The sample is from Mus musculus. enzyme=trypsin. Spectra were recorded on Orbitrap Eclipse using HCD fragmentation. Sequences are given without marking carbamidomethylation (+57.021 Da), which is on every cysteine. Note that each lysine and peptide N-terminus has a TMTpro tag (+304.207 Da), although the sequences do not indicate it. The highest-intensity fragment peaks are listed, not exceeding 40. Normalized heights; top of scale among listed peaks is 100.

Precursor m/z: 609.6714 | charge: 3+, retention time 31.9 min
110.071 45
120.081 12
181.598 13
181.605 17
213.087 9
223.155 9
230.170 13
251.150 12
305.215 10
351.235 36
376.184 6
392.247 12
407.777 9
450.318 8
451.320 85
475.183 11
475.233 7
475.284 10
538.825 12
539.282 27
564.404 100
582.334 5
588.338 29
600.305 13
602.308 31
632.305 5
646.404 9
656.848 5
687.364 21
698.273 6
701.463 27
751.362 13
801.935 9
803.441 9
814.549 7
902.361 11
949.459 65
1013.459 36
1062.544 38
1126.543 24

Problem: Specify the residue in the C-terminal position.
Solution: Lysine (K)

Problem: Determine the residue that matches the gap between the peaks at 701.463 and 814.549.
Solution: For a gap of 113.086, the match is leucine or isoleucine (L/I), with residue mass 113.084.

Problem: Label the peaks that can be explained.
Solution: 451.320 is y(1)+ +K | 564.404 is y(2)+ +L | 701.463 is y(3)+ +H | 351.235 is y(3)++ | 814.549 is y(4)+ +L | 407.777 is y(4)++ | 538.825 is y(6)++ +FD | 392.247 is b(1)+ +S | 539.282 is b(2)+ +M[+15.9949] | 751.362 is b(4)+ +PD | 1013.459 is b(6)+ +FD | 1126.543 is b(7)+ +L | 632.305 is b(8)++ +H | 475.284 is b(2)-CH4SO+ | 687.364 is b(4)-CH4SO+ | 949.459 is b(6)-CH4SO+ | 1062.544 is b(7)-CH4SO+ | 588.338 is parent-CH4SO+++ | 213.087 is internal PD | 223.155 is internal LH-CO | 251.150 is internal LH | 376.184 is internal FDL | 475.183 is internal PDFD | 110.071 is imm. H | 120.081 is imm. F | 305.215 is whole tag

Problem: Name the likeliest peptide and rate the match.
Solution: SM[+15.9949]PDFDLHLK
Confidence: 0.99

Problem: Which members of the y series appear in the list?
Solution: y1, y2, y3, y4 and y6.

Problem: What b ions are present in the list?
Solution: b1, b2, b4, b6, b7 and b8.

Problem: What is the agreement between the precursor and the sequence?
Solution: The error is +1.7 ppm relative to the theoretical m/z of 609.6704.

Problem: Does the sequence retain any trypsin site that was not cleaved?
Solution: It has none.